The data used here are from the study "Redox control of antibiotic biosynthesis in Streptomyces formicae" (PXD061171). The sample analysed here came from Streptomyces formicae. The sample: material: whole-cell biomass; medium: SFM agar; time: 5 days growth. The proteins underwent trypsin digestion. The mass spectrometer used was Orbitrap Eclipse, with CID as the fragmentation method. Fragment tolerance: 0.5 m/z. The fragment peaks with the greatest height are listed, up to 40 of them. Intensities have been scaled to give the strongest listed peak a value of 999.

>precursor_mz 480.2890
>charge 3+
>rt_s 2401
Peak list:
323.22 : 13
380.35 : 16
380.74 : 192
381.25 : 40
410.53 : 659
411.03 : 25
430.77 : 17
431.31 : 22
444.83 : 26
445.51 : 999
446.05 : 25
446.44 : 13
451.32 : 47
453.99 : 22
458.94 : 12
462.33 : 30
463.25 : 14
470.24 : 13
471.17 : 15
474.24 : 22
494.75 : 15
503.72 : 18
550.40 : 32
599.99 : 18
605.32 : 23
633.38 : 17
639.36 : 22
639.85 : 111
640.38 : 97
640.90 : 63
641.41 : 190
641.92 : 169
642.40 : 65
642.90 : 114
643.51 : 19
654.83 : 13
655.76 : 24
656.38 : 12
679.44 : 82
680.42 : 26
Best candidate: (tmtpro)-RSPDEVK(tmtpro), 99%
Formula: C50[13C]14H109N13[15N]4O19
Calculated mass: 1437.8437 Da
Mass error: +1.0 ppm
Explained intensity: 41%
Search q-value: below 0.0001
From protein: Isoprenyl transferase (KY5_2614c, A0A291Q7P7)
Protein positions: 94-100
Measured neutral mass: 1437.845 Da
Order taken from the database: R1-D4
Ion assignments: {"y(1)": 451.32, "y(2)": 550.40, "y(3)": 679.44, "b(4)(2+)": 380.74, "b(5)(2+)": 445.51, "y(3) M+1": 680.42}